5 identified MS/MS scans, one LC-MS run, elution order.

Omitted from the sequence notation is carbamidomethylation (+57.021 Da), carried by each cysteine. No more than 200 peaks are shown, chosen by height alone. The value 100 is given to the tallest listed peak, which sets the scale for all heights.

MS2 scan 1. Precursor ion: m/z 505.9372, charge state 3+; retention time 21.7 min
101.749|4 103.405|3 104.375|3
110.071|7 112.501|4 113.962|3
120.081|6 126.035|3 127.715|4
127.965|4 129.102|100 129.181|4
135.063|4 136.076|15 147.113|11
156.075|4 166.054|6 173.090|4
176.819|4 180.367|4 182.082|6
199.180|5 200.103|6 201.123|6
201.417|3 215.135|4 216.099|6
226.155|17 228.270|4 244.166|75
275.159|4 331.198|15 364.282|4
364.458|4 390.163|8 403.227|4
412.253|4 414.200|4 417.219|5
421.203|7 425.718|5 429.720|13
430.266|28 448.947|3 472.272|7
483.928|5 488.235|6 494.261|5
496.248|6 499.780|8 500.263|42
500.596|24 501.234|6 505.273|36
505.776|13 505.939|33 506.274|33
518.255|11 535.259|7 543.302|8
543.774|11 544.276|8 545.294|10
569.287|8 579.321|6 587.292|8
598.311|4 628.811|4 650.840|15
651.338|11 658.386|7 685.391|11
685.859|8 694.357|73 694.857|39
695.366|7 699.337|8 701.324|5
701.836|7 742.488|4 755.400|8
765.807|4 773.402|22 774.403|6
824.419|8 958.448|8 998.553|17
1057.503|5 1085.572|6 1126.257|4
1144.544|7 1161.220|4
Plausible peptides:
1. KSSQSPKDIDVSPK	0.99
Modifications: none
Monoisotopic mass: 1514.7940 Da
Explained intensity: 65%
Cleavages seen: 10 of 13
Assigned peaks: y1 = 147.113; y2 = 244.166; y3 = 331.198; y4 = 430.266; y5 = 545.294; y7 = 773.402; y9 = 998.553; y9++ = 499.780; y12++ = 650.840; y13++ = 694.357; b5 = 518.255; b8++ = 429.720; b10++ = 543.774; y1-H2O = 129.102; y2-H2O = 226.155; y4-H2O = 412.253; y7-H2O = 755.400; b4-NH3 = 414.200; b5-NH3 = 501.234; b8-NH3++ = 421.203; b10-NH3++ = 535.259; precursor-NH3+++ = 500.263; precursor+++ = 505.939; int SQ = 216.099; int SSQS = 390.163; precursor-NH3+++ M+1 = 500.596; precursor+++ M+1 = 506.274; b10++ M+1 = 544.276; y12++ M+1 = 651.338; y13++ M+1 = 694.857; y7 M+1 = 774.403

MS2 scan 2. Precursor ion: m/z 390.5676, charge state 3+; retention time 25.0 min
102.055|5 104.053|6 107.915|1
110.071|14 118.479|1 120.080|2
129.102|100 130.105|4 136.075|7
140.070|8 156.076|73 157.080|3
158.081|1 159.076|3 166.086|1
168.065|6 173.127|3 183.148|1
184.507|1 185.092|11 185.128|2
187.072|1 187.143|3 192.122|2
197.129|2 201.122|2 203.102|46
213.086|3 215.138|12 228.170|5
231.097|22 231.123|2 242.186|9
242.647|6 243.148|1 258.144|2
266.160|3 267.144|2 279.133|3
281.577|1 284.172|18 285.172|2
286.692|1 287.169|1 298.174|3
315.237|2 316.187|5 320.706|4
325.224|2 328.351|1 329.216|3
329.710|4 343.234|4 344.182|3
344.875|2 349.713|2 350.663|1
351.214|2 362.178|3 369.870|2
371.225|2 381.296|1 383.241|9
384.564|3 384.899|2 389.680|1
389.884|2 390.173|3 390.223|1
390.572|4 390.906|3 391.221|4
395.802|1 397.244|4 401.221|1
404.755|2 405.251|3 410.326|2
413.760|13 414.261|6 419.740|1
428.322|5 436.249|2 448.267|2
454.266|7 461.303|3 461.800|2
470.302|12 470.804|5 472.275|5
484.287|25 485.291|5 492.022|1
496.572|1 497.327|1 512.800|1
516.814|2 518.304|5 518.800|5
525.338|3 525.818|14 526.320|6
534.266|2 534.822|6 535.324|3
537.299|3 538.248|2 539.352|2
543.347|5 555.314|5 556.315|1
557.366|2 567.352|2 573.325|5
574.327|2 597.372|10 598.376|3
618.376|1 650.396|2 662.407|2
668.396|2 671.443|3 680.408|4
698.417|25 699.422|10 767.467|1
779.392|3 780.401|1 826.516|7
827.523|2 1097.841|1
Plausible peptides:
1. TEIKTITVKH	0.99
Modifications: none
Monoisotopic mass: 1168.6816 Da
Explained intensity: 61%
Cleavages seen: 9 of 9
Protein: 2-aminomuconic semialdehyde dehydrogenase (ALDH8A1, Q9H2A2)
Position in protein: 478-487
Assigned peaks: y1 = 156.076; y2 = 284.172; y3 = 383.241; y3++ = 192.122; y4 = 484.287; y4++ = 242.647; y5 = 597.372; y6 = 698.417; y6++ = 349.713; y7 = 826.516; y7++ = 413.760; y8++ = 470.302; y9++ = 534.822; b2 = 231.097; b3 = 344.182; b4 = 472.275; b5 = 573.325; b5++ = 287.169; y2-H2O = 266.160; y2-NH3 = 267.144; y6-H2O = 680.408; y7-H2O++ = 404.755; y7-NH3++ = 405.251; y9-H2O++ = 525.818; b2-H2O = 213.086; b4-H2O = 454.266; b5-H2O = 555.314; b6-H2O = 668.396; a2 = 203.102; a3 = 316.187; precursor-H2O+++ = 384.564; int TV-CO = 173.127; int TI-CO = 187.143; int TI-H2O = 197.129; int TV = 201.122; int TI = 215.138; int VK = 228.170; int IK = 242.186; int IKT-H2O = 325.224; int TVK = 329.216; int IKT = 343.234; int EIK = 371.225; imm E = 102.055; imm H = 110.071; y1 M+1 = 157.080; y4++ M+1 = 243.148; y2 M+1 = 285.172; precursor-H2O+++ M+1 = 384.899; y7++ M+1 = 414.261; y8++ M+1 = 470.804; y4 M+1 = 485.291; y9-H2O++ M+1 = 526.320; y9++ M+1 = 535.324; b5-H2O M+1 = 556.315; b5 M+1 = 574.327; y5 M+1 = 598.376; y6 M+1 = 699.422; y7 M+1 = 827.523

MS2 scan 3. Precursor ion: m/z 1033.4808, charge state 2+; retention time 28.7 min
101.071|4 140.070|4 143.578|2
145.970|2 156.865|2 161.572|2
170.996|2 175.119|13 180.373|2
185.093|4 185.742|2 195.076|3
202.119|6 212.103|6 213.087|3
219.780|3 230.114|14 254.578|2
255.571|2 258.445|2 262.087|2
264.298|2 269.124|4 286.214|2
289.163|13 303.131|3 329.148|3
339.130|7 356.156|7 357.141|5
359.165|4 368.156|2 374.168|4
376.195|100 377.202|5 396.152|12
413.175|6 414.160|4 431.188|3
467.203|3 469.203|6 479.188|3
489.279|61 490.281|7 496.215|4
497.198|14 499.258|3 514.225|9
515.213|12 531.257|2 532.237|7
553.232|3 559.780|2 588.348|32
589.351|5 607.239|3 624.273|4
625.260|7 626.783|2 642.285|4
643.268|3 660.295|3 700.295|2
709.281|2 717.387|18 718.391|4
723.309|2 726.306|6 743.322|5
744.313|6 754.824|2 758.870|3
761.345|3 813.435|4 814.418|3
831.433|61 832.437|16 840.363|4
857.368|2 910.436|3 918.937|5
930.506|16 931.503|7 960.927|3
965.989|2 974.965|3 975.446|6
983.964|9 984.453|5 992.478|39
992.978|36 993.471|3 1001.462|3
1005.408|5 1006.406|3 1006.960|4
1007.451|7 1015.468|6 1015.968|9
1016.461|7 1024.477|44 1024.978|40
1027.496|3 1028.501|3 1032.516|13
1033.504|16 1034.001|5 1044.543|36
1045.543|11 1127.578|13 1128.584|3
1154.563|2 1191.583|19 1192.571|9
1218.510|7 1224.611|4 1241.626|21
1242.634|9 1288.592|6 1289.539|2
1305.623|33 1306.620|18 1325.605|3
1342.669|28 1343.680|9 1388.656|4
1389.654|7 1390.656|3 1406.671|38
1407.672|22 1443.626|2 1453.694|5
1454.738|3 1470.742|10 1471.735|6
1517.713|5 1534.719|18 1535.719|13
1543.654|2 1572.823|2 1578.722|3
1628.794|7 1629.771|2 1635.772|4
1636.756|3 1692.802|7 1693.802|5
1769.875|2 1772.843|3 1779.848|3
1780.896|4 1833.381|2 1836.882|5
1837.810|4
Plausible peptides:
1. QTGSGTQTNM(ox)NVNEVISNR	0.99
Modifications: oxidation on M10
Monoisotopic mass: 2064.9494 Da
Explained intensity: 68%
Cleavages seen: 17 of 18
Protein: Fumarate hydratase, mitochondrial (FH, P07954)
Position in protein: 142-160
Assigned peaks: y1 = 175.119; y2 = 289.163; y3 = 376.195; y4 = 489.279; y5 = 588.348; y6 = 717.387; y7 = 831.433; y8 = 930.506; y9 = 1044.543; y10 = 1191.583; y11 = 1305.623; y12 = 1406.671; y13 = 1534.719; y14 = 1635.772; y15 = 1692.802; y16 = 1779.848; y17++ = 918.937; b2 = 230.114; b4 = 374.168; b5 = 431.188; b6 = 532.237; b7 = 660.295; b8 = 761.345; y3-NH3 = 359.165; y10-CH4SO = 1127.578; y11-CH4SO = 1241.626; y11-NH3 = 1288.592; y12-CH4SO = 1342.669; y12-H2O = 1388.656; y12-NH3 = 1389.654; y13-NH3 = 1517.713; y13-H2O++ = 758.870; y15-CH4SO = 1628.794; b2-H2O = 212.103; b2-NH3 = 213.087; b3-H2O = 269.124; b4-H2O = 356.156; b4-NH3 = 357.141; b5-H2O = 413.175; b5-NH3 = 414.160; b6-H2O = 514.225; b6-NH3 = 515.213; b7-H2O = 642.285; b7-NH3 = 643.268; b8-NH3 = 744.313; b9-H2O = 857.368; b12-NH3 = 1218.510; a1 = 101.071; a2 = 202.119; precursor-H2O++ = 1024.477; int NM(ox) = 262.087; int TGSG = 303.131; y4 M+1 = 490.281; y5 M+1 = 589.351; y6 M+1 = 718.391; y7 M+1 = 832.437; y8 M+1 = 931.503; precursor-H2O++ M+1 = 1024.978; y9 M+1 = 1045.543; y10-CH4SO M+1 = 1128.584; y11-CH4SO M+1 = 1242.634; y11 M+1 = 1306.620; y12-CH4SO M+1 = 1343.680; y12-NH3 M+1 = 1390.656; y12 M+1 = 1407.672; y13 M+1 = 1535.719; y15 M+1 = 1693.802

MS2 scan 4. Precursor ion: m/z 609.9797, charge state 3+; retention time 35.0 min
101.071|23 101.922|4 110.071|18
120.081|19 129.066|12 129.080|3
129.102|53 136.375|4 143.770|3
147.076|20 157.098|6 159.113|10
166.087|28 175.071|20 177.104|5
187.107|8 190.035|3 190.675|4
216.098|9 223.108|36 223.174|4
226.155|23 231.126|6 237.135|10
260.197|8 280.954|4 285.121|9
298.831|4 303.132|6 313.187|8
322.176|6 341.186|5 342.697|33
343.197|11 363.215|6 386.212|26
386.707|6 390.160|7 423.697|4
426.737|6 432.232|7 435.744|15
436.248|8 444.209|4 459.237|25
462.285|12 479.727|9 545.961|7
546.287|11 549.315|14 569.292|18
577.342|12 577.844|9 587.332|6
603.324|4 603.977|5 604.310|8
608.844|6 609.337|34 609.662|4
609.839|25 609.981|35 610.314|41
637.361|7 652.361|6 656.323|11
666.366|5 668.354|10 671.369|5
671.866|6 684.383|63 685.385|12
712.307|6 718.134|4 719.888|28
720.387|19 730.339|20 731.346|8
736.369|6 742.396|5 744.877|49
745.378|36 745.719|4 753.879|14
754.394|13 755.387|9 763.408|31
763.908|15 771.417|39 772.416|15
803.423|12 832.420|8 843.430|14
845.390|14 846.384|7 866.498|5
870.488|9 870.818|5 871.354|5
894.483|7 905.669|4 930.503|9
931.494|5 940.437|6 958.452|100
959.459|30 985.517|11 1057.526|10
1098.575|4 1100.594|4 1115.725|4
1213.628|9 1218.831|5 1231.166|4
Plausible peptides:
1. SSQSPKDIDVSPKHVGF	0.99
Modifications: none
Monoisotopic mass: 1826.9163 Da
Explained intensity: 75%
Cleavages seen: 15 of 16
Protein: Cytochrome P450 2A6 (CYP2A6, P11509)
Position in protein: 464-480
Assigned peaks: y1 = 166.087; y2 = 223.108; y3 = 322.176; y4 = 459.237; y5 = 587.332; y6 = 684.383; y6++ = 342.697; y7 = 771.417; y7++ = 386.212; y8 = 870.488; y8++ = 435.744; y9 = 985.517; y11 = 1213.628; y12++ = 671.369; y13++ = 719.888; y14++ = 763.408; b2 = 175.071; b3 = 303.132; b4 = 390.160; b7 = 730.339; b8 = 843.430; b9 = 958.452; b9++ = 479.727; b10 = 1057.526; b14++ = 753.879; b15++ = 803.423; y7-NH3 = 754.394; y8-H2O++ = 426.737; b3-H2O = 285.121; b9-H2O = 940.437; b14-H2O++ = 744.877; a2 = 147.076; precursor-H2O+++ = 603.977; precursor-NH3+++ = 604.310; precursor+++ = 609.981; int VG-CO = 129.102; int VG = 157.098; int VS-CO = 159.113; int VS = 187.107; int SQ = 216.098; int PK = 226.155; int HV = 237.135; int SPK = 313.187; int PKH = 363.215; int PKHV = 462.285; int PKDID = 569.292; imm Q = 101.071; imm H = 110.071; imm F = 120.081; y6++ M+1 = 343.197; y8++ M+1 = 436.248; precursor+++ M+1 = 610.314; y12++ M+1 = 671.866; y6 M+1 = 685.385; y13++ M+1 = 720.387; b7 M+1 = 731.346; b14-H2O++ M+1 = 745.378; y14++ M+1 = 763.908; y7 M+1 = 772.416; b9 M+1 = 959.459

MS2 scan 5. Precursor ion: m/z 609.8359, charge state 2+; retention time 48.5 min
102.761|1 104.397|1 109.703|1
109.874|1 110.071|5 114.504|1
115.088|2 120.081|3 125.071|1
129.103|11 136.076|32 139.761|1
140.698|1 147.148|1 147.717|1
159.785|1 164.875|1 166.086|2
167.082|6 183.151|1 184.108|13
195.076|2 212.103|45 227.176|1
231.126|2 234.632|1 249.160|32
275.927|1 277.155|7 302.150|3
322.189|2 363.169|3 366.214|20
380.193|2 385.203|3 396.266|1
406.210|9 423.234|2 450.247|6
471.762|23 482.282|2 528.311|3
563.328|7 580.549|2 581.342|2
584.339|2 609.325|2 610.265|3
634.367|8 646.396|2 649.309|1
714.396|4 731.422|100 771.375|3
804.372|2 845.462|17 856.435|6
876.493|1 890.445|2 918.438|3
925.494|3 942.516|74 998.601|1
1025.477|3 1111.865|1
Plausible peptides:
1. YLPNPALQRF	0.99
Modifications: none
Monoisotopic mass: 1217.6557 Da
Explained intensity: 79%
Cleavages seen: 8 of 9
Protein: Cytochrome P450 1A2 (CYP1A2, P05177)
Position in protein: 244-253
Assigned peaks: y1 = 166.086; y2 = 322.189; y3 = 450.247; y4 = 563.328; y5 = 634.367; y6 = 731.422; y6++ = 366.214; y7 = 845.462; y7++ = 423.234; y8 = 942.516; y8++ = 471.762; b2 = 277.155; y6-NH3 = 714.396; y8-NH3 = 925.494; a2 = 249.160; int PN-CO = 184.108; int PN = 212.103; int PNPA = 380.193; imm F = 120.081; imm Y = 136.076

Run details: The sample is from Homo sapiens. For these spectra the fragmentation method was HCD.